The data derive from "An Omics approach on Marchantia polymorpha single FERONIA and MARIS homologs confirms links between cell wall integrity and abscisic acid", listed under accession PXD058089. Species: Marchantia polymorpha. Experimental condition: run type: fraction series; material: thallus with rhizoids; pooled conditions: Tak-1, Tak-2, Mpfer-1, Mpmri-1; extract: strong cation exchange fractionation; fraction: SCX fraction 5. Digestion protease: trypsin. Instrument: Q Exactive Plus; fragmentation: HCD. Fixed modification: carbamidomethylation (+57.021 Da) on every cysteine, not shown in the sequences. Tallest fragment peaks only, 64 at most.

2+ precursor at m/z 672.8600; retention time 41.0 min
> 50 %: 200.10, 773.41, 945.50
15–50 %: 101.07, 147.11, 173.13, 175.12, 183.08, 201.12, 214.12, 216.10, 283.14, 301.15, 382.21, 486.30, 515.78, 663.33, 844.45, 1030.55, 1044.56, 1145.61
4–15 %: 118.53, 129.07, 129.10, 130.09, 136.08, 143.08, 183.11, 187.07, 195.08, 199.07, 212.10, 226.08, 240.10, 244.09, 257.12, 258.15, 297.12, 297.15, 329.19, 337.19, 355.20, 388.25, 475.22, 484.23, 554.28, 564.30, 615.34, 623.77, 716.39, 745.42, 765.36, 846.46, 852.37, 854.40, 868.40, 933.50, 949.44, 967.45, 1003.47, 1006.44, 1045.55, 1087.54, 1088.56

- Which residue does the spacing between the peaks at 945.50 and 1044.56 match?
  The gap comes to 99.06. The residue that fits is valine (V), residue mass 99.07.

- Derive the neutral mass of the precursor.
  Subtract 1.00728 from the m/z and multiply the result by 2: 1343.705 Da.

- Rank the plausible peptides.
  AQTVTAGTEPTLR, 0.99

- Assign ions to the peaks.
  101.07,immonium Q
129.07,internal AG
173.13,internal TV-CO
175.12,y1
183.08,b2-NH3
183.11,internal TV-H2O
200.10,b2
201.12,internal TV
283.14,b3-H2O
301.15,b3
382.21,b4-H2O
486.30,y4
615.34,y5
716.39,y6
773.41,y7
844.45,y8
945.50,y9
1044.56,y10
1145.61,y11

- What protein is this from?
  Tryptophan synthase beta chain-like PALP domain-containing protein (AXG93_2543s1100, A0A176VML6), residues 49 to 61.

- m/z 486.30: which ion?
  m/z 486.30 is due to y4, that is, the last 4 residues (PTLR), charge 1+.

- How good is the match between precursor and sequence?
  The expected m/z is 672.8595, making the error +0.7 ppm.